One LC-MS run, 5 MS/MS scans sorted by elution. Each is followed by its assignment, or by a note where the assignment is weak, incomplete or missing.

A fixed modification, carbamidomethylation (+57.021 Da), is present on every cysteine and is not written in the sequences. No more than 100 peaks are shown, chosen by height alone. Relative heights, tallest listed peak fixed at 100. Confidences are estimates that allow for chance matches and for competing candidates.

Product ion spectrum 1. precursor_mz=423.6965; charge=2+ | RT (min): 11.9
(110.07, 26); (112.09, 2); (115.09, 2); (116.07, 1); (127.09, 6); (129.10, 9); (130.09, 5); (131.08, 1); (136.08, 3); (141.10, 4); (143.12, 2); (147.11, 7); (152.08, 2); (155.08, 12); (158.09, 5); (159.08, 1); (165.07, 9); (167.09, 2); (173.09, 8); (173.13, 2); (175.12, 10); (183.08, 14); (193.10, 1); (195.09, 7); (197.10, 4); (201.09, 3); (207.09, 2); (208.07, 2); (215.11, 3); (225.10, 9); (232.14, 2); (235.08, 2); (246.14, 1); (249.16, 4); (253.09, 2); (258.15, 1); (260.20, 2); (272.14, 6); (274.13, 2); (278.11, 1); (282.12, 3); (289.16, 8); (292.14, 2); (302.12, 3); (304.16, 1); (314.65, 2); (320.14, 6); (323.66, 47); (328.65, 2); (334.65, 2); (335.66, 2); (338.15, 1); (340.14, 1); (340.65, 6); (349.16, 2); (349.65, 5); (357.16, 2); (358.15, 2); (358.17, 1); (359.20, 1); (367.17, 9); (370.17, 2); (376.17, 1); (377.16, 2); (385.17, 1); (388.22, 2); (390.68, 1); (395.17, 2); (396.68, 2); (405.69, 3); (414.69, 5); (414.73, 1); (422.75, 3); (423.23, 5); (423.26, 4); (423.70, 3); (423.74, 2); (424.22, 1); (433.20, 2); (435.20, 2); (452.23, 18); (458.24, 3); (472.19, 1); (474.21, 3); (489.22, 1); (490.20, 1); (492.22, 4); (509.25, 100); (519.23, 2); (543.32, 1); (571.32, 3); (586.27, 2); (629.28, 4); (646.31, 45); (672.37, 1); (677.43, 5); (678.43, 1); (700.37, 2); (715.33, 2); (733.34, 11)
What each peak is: 175.12 is y1 +R, 232.14 is y2 +G, 289.16 is y3 +G, 452.23 is y4 +Y, 509.25 is y5 +G, 646.31 is y6 +H, 323.66 is y6^2, 733.34 is y7 +S, 367.17 is y7^2, 201.09 is b2 +[Acetyl]-AS, 338.15 is b3 +H, 395.17 is b4 +G, 158.09 is y1-NH3, 215.11 is y2-NH3, 272.14 is y3-NH3, 435.20 is y4-NH3, 492.22 is y5-NH3, 629.28 is y6-NH3, 715.33 is y7-H2O, 358.17 is y7-H2O^2, 183.08 is b2-H2O, 320.14 is b3-H2O, 377.16 is b4-H2O, 173.09 is a2, 414.69 is precursor-H2O^2, 423.70 is precursor^2, 167.09 is int(HG-CO), 195.09 is int(HG), 197.10 is int(SH-CO), 207.09 is int(SH-H2O), 225.10 is int(SH), 278.11 is int(GYG), 282.12 is int(SHG), 358.15 is int(HGY), 110.07 is H immonium, 112.09 is R-NH3 immonium, 136.08 is Y immonium
Candidate sequences:
#1 [Acetyl]-ASHGYGGR - 0.99
PTMs: acetylation on the N-terminus
Formula: C35H51N13O12
Cleavages seen: 7 of 7

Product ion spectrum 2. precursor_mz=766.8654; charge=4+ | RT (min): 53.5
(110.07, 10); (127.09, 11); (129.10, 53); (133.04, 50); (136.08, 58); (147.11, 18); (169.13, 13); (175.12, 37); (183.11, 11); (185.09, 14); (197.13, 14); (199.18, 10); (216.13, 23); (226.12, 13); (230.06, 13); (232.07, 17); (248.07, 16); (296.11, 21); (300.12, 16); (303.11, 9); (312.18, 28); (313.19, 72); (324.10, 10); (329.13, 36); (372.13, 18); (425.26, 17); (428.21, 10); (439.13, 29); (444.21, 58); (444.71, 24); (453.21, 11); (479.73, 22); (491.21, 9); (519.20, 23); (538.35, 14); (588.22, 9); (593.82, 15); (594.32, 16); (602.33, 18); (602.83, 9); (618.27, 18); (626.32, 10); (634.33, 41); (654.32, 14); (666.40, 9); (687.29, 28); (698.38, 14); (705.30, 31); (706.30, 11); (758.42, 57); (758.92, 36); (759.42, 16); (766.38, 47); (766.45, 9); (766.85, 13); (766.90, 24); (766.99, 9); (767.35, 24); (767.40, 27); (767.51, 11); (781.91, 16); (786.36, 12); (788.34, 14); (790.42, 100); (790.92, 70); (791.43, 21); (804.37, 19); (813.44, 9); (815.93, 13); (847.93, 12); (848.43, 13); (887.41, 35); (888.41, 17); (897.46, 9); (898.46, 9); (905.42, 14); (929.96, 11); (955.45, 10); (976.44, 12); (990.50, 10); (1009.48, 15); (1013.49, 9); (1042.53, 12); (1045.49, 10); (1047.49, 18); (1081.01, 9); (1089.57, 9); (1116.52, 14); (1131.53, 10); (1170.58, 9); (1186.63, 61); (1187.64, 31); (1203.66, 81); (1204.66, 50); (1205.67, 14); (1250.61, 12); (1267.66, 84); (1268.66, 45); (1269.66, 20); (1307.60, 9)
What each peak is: 175.12 is y1 +R, 312.18 is y2 +H, 425.26 is y3 +I, 538.35 is y4 +L, 666.40 is y5 +Q, 813.44 is y6 +M[Oxidation], 1042.53 is y8 +TQ, 1267.66 is y10 +PQ, 634.33 is y10^2, 698.38 is y11^2 +K, 790.42 is y13^2 +PS, 847.93 is y14^2 +D, 1009.48 is y16^2 +CY, 197.13 is b2 +VP, 618.27 is b5 +CNF, 705.30 is b6 +S, 804.37 is b7 +V, 905.42 is b8 +T, 976.44 is b9 +A, 1047.49 is b10 +A, 1203.66 is y10-CH4SO, 602.33 is y10-CH4SO^2, 758.42 is y13-CH4SO^2, 781.91 is y13-NH3^2, 687.29 is b6-H2O, 786.36 is b7-H2O, 887.41 is b8-H2O, 169.13 is a2, 300.12 is int(DPS), 303.11 is int(AAC), 313.19 is int(PSK), 372.13 is int(PCN), 428.21 is int(DPSK), 439.13 is int(CYD), 519.20 is int(PCNF), 110.07 is H immonium, 133.04 is C(cam) immonium, 136.08 is Y immonium, 602.83 is y10-CH4SO^2 isotope, 706.30 is b6 isotope, 758.92 is y13-CH4SO^2 isotope, 759.42 is y13-CH4SO^2 2nd isotope, 790.92 is y13^2 isotope, 791.43 is y13^2 2nd isotope, 848.43 is y14^2 isotope, 888.41 is b8-H2O isotope, 1204.66 is y10-CH4SO isotope, 1205.67 is y10-CH4SO 2nd isotope, 1268.66 is y10 isotope, 1269.66 is y10 2nd isotope
Candidate sequences:
#1 VPCNFSVTAACYDPSKPQTQM[Oxidation]QLIHR - 0.95
PTMs: oxidation on M21
Formula: C131H206N38O41S3
Cleavages seen: 18 of 25

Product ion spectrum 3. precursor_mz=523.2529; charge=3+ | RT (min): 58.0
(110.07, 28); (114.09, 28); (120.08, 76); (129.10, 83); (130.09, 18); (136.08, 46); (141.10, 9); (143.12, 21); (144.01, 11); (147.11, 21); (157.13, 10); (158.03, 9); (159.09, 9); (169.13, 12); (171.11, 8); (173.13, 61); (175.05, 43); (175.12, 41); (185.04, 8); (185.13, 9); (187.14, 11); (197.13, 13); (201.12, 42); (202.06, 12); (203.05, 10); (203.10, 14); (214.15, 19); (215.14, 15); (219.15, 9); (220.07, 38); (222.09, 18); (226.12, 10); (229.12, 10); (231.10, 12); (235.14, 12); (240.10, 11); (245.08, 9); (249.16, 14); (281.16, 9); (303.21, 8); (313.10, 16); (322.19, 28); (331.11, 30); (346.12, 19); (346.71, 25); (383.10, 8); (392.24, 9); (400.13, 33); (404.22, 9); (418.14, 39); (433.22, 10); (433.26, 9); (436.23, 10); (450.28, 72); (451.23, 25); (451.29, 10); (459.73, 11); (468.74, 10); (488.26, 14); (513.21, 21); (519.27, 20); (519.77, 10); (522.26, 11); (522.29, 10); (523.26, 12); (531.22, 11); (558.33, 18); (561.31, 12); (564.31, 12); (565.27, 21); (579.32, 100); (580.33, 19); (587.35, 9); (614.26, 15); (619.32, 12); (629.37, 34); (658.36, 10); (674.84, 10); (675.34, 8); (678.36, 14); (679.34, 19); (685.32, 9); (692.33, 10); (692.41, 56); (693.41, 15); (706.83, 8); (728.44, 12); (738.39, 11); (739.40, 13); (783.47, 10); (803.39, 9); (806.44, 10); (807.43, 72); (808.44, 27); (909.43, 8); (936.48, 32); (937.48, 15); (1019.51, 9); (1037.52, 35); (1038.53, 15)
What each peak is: 147.11 is y1 +K, 303.21 is y2 +R, 450.28 is y3 +F, 579.32 is y4 +E, 692.41 is y5 +L, 346.71 is y5^2, 807.43 is y6 +D, 404.22 is y6^2, 936.48 is y7 +E, 468.74 is y7^2, 1037.52 is y8 +T, 519.27 is y8^2, 619.32 is y10^2 +SL, 203.05 is b1 +[Acetyl]-C, 331.11 is b2 +Q, 418.14 is b3 +S, 531.22 is b4 +L, 129.10 is y1-H2O, 130.09 is y1-NH3, 433.26 is y3-NH3, 561.31 is y4-H2O, 281.16 is y4-H2O^2, 459.73 is y7-H2O^2, 1019.51 is y8-H2O, 674.84 is y11-NH3^2, 313.10 is b2-H2O, 400.13 is b3-H2O, 513.21 is b4-H2O, 614.26 is b5-H2O, 175.05 is a1, 173.13 is int(SL-CO), 187.14 is int(LT-CO), 197.13 is int(LT-H2O), 201.12 is int(SL), 203.10 is int(TE-CO), 215.14 is int(LT), 229.12 is int(DL), 231.10 is int(TE), 245.08 is int(ED), 346.12 is int(TED), 433.22 is int(EFR), 120.08 is F immonium, 451.29 is y3 isotope, 519.77 is y8^2 isotope, 580.33 is y4 isotope, 693.41 is y5 isotope, 808.44 is y6 isotope, 937.48 is y7 isotope, 1038.53 is y8 isotope
Candidate sequences:
#1 [Acetyl]-CQSLTEDLEFRK - 0.99
PTMs: acetylation on the N-terminus
Formula: C66H106N18O24S
Cleavages seen: 11 of 11

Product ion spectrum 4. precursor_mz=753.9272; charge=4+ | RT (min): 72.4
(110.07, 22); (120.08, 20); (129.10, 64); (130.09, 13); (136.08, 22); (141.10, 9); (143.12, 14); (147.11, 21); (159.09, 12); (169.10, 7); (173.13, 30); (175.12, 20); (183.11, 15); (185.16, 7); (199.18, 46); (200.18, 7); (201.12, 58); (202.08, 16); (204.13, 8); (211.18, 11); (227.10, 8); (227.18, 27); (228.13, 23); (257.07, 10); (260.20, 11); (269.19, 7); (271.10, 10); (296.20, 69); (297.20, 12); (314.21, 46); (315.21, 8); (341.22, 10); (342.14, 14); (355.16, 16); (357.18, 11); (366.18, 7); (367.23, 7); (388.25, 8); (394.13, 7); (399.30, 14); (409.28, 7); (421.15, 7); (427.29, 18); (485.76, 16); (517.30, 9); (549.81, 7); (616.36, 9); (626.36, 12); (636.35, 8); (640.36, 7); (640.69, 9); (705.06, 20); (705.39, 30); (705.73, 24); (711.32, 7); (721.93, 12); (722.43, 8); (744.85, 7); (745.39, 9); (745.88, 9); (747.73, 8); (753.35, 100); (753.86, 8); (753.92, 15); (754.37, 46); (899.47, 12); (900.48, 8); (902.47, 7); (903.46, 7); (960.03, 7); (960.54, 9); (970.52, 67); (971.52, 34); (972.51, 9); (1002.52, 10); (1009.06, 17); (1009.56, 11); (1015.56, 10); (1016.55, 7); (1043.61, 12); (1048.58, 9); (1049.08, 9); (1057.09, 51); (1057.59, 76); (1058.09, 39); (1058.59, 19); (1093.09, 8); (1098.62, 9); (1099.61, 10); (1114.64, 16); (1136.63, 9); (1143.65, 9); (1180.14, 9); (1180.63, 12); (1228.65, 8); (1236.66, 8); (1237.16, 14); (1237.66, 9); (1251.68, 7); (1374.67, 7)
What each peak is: 147.11 is y1 +K, 260.20 is y2 +L, 388.25 is y3 +Q, 517.30 is y4 +E, 616.36 is y5 +V, 970.52 is y8 +PEQ, 485.76 is y8^2, 1098.62 is y9 +K, 549.81 is y9^2, 960.03 is y16^2, 640.36 is y16^3, 1057.09 is y18^2 +PP, 705.06 is y18^3, 1236.66 is y22^2, 201.12 is b2 +IS, 314.21 is b3 +I, 427.29 is b4 +I, 129.10 is y1-H2O, 130.09 is y1-NH3, 183.11 is b2-H2O, 296.20 is b3-H2O, 409.28 is b4-H2O, 173.13 is a2, 399.30 is a4, 341.22 is int(IIN), 355.16 is int(PEQ), 357.18 is int(LNE), 110.07 is H immonium, 297.20 is b3-H2O isotope, 315.21 is b3 isotope, 640.69 is y16^3 isotope, 705.39 is y18^3 isotope, 705.73 is y18^3 2nd isotope, 971.52 is y8 isotope, 1057.59 is y18^2 isotope, 1058.09 is y18^2 2nd isotope, 1058.59 is y18^2 3rd isotope, 1099.61 is y9 isotope, 1237.16 is y22^2 isotope, 1237.66 is y22^2 2nd isotope
Candidate sequences:
#1 ISIIINSSAPPHTILNELKPEQVEQLK as its M+1 isotope - 0.90
PTMs: none
Formula: C135H227N35O42
Cleavages seen: 13 of 26

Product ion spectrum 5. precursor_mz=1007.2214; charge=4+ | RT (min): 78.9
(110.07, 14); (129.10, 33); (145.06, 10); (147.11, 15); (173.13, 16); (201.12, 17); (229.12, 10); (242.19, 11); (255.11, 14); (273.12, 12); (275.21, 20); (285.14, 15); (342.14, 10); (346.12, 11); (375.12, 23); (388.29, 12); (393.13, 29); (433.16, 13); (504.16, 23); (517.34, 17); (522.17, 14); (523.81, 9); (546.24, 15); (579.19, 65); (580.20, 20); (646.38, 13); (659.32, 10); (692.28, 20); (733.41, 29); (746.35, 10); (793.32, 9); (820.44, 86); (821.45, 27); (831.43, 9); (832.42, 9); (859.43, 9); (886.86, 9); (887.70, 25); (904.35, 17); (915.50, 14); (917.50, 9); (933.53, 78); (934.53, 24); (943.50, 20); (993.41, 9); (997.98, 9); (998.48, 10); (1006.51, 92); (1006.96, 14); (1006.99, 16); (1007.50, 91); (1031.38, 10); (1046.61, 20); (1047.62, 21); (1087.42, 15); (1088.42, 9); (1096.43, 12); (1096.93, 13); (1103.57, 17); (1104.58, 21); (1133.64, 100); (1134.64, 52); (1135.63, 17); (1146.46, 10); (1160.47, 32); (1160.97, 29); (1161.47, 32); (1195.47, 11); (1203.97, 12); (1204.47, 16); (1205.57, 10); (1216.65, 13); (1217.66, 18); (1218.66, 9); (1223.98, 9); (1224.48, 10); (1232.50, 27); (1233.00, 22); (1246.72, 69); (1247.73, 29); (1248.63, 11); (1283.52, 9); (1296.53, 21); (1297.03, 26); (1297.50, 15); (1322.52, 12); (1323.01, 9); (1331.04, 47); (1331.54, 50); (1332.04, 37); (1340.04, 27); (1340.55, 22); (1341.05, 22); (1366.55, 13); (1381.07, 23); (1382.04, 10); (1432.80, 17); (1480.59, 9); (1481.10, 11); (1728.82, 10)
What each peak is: 147.11 is y1 +K, 275.21 is y2 +K, 388.29 is y3 +L, 517.34 is y4 +E, 646.38 is y5 +E, 733.41 is y6 +S, 820.44 is y7 +S, 933.53 is y8 +L, 1046.61 is y9 +L, 523.81 is y9^2, 1133.64 is y10 +S, 1246.72 is y11 +I, 917.50 is y17^2, 129.10 is y1-H2O, 255.11 is int(SGQ-H2O), 273.12 is int(SGQ), 346.12 is int(SEE), 433.16 is int(SSEE), 110.07 is H immonium, 821.45 is y7 isotope, 934.53 is y8 isotope, 1047.62 is y9 isotope, 1134.64 is y10 isotope, 1247.73 is y11 isotope
Candidate sequences:
#1 EYTEGLTEAKEDDDGDHSSLQ[Deamidated]SGQSVISLLSSEELKK - 0.40
#2 EYTEGLTEAKEDDDGDHSSLQSGQ[Deamidated]SVISLLSSEELKK - 0.40
#3 EYTEGLTEAKEDDDGDHSSLQSGQSVISLLSSEELKK as its M+1 isotope - 0.15

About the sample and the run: The sample comes from Homo sapiens. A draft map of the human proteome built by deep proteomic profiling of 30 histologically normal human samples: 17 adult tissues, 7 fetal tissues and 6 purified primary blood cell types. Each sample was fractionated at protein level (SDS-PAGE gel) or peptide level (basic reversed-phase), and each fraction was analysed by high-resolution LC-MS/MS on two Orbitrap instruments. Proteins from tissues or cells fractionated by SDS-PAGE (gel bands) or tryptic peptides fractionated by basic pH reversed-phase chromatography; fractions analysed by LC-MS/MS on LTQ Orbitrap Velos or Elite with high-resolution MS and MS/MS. The protease here was trypsin. Fragmentation used: HCD.